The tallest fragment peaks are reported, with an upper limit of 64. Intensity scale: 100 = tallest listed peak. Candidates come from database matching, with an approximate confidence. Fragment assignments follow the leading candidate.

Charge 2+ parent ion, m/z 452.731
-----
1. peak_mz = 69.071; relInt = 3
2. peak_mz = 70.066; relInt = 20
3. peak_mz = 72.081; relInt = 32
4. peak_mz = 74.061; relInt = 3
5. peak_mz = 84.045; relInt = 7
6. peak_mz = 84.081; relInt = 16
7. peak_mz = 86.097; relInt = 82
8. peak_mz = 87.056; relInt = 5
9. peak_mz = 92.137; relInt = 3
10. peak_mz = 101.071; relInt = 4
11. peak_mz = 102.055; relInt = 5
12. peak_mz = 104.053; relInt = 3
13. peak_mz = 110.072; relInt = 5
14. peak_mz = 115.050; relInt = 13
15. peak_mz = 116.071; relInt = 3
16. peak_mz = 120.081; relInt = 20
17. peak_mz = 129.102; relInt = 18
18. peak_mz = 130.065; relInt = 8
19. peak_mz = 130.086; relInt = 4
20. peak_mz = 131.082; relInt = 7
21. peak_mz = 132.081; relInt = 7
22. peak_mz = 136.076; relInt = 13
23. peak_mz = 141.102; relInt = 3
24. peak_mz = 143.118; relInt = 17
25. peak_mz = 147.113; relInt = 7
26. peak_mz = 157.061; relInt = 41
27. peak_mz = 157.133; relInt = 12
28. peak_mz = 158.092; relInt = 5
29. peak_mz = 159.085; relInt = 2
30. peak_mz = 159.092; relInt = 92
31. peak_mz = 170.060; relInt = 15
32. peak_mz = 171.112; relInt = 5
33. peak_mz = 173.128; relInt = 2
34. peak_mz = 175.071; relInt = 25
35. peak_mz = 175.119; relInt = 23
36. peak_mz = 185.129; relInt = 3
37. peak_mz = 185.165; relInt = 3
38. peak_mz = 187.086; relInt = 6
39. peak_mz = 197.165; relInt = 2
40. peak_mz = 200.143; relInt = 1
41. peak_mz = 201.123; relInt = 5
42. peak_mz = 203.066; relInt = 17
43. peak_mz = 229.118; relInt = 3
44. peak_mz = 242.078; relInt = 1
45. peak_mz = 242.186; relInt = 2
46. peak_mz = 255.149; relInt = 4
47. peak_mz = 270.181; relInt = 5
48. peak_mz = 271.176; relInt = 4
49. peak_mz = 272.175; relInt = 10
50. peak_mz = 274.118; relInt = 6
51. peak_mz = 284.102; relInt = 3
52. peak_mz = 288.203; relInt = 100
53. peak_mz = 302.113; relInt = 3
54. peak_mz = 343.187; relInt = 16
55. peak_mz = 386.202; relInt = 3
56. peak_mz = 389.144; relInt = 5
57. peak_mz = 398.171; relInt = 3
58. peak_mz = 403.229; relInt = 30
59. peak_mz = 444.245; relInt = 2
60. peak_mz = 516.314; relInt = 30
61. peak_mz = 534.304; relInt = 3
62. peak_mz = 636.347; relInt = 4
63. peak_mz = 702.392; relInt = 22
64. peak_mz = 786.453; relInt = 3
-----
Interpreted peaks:
- imm(L/I), 86.097
- y1-NH3, 158.092
- imm(W), 159.092
- a2, 175.071
- y1, 175.119
- int(ID-CO), 201.123
- b2, 203.066
- int(ID), 229.118
- y2-NH3, 271.176
- int(DW-CO), 274.118
- y2, 288.203
- int(DW), 302.113
- y5-NH3++, 343.187
- y3-NH3, 386.202
- b3, 389.144
- y3, 403.229
- y4, 516.314
- y5, 702.392
Hits: {"SDWIDLR": 0.99}
Mods: none
Monoisotopic mass: 903.4450 Da
Bonds covered: 5 of 6
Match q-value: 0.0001
Organism: Roseburia intestinalis
Order not shown by the fragments: S1-D2

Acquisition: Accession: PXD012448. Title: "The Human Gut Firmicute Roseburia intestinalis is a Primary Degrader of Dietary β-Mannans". Sample source (organism): Roseburia intestinalis L1-82. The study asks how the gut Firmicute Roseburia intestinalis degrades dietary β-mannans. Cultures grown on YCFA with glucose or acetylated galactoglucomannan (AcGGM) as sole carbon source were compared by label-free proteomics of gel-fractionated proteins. Recorded for this sample: strain: L1-82; genome: PRJNA30005; medium: YCFA with 0.5% glucose; time: mid-exponential phase. Protein cleavage by trypsin. Acquired on Q Exactive with HCD.